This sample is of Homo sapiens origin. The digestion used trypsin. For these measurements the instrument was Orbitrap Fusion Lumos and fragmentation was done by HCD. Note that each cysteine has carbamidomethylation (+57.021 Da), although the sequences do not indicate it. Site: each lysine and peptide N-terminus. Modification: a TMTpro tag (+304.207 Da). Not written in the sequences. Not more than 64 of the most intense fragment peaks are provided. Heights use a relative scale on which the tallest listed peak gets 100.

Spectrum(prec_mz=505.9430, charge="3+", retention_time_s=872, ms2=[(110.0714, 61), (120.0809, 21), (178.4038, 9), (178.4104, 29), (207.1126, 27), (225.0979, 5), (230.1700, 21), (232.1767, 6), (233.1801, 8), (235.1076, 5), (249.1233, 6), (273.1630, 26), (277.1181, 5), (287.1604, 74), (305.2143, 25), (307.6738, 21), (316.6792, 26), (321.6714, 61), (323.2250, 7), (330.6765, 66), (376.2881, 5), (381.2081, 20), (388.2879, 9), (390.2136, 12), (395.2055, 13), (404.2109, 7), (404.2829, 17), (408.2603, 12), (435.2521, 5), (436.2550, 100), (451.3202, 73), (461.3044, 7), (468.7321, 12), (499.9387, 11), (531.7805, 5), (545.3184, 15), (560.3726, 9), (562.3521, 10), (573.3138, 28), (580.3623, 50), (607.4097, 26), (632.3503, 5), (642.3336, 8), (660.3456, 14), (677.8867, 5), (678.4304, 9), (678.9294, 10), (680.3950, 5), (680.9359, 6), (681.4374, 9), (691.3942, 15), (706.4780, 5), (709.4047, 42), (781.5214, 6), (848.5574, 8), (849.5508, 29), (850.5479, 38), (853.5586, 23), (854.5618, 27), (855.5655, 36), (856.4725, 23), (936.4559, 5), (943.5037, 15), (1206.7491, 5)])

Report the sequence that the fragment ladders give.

The neutral mass is 1514.807 Da for the 3+ precursor at m/z 505.9430.

Beginning at water plus a proton (19.018), read the y ions from the C-terminus:
y1 451.3202: +432.3024 = K(+304.21)
y2 580.3623: +129.0421 = E
y3 709.4047: +129.0424 = E
y4 856.4725: +147.0678 = F
y5 943.5037: +87.0312 = S
How far from the last y ion to MH+? 572.31 = possibly H + M, after taking off the terminal +304.21

With a proton (1.007) as the starting point, the b ladder from the N-terminus reads:
b1 436.2550: +435.2477 = M with the terminal +304.21
b2 573.3138: +137.0588 = H
b3 660.3456: +87.0318 = S
b5 936.4559: +276.1103 = possibly E + F
Last b ion to whole peptide (MH+, less water): 561.35 = possibly E + K(+304.21)

Spectrum assigned to MHSFEEK (calc. 1514.805 Da).

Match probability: 0.99
Peak annotations:
* 110.0714 = Imm-H
* 120.0809 = Imm-F
* 207.1126 = int SF-CO
* 225.0979 = int HS
* 235.1076 = int SF
* 249.1233 = int FE-CO
* 277.1181 = int FE
* 287.1604 = b2^2
* 305.2143 = intact tag
* 321.6714 = b3-H2O^2
* 330.6765 = b3^2
* 395.2055 = b4-H2O^2
* 404.2109 = b4^2
* 408.2603 = a1
* 436.2550 = b1
* 451.3202 = y1
* 468.7321 = b5^2
* 499.9387 = prec-H2O^3
* 531.7805 = y6-H2O^2
* 545.3184 = a2
* 562.3521 = y2-H2O
* 573.3138 = b2
* 580.3623 = y2
* 632.3503 = a3
* 642.3336 = b3-H2O
* 660.3456 = b3
* 691.3942 = y3-H2O
* 709.4047 = y3
* 856.4725 = y4
* 936.4559 = b5
* 943.5037 = y5